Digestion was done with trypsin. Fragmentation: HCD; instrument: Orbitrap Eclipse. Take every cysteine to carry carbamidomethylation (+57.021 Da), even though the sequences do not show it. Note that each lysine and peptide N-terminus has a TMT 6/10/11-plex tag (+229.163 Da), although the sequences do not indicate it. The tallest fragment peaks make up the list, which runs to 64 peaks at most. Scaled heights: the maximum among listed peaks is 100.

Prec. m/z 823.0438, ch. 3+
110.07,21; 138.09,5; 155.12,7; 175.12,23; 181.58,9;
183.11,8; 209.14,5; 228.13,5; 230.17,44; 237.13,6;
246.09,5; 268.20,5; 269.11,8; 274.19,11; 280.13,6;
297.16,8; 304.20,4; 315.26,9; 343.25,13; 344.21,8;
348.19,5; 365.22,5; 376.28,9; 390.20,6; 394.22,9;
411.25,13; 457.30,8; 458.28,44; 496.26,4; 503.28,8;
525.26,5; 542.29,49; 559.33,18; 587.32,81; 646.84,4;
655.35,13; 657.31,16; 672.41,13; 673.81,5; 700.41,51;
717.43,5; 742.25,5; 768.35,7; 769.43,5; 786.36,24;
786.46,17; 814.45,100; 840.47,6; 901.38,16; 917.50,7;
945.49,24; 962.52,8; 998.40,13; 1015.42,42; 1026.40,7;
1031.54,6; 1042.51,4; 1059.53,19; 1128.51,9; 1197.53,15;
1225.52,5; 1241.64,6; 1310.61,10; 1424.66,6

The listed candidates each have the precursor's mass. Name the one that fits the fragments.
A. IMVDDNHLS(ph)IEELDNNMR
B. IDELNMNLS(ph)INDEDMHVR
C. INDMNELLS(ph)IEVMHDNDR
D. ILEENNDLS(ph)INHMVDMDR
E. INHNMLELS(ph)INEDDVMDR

B; IDELNMNLS(ph)INDEDMHVR.

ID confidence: 99%
Peaks accounted for:
110.07 → imm(H)
175.12 → y_1
209.14 → internal-HV-CO
228.13 → internal-LN
230.17 → intact tag
237.13 → internal-HV
246.09 → internal-NM
269.11 → internal-MH
274.19 → y_2
315.26 → a_1
343.25 → b_1
394.22 → y_3-NH3
411.25 → y_3
458.28 → b_2
525.26 → y_4-NH3
542.29 → y_4
559.33 → a_3
587.32 → b_3
657.31 → y_5
672.41 → a_4
700.41 → b_4
768.35 → y_6-H2O
786.36 → y_6
786.46 → a_5
814.45 → b_5
901.38 → y_7
917.50 → a_6
945.49 → b_6
998.40 → y_8-NH3
1015.42 → y_8
1031.54 → a_7
1042.51 → b_7-NH3
1059.53 → b_7
1128.51 → y_9
1197.53 → y_10-H3PO4
1241.64 → b_9-H3PO4
1310.61 → y_11-H3PO4
1424.66 → y_12-H3PO4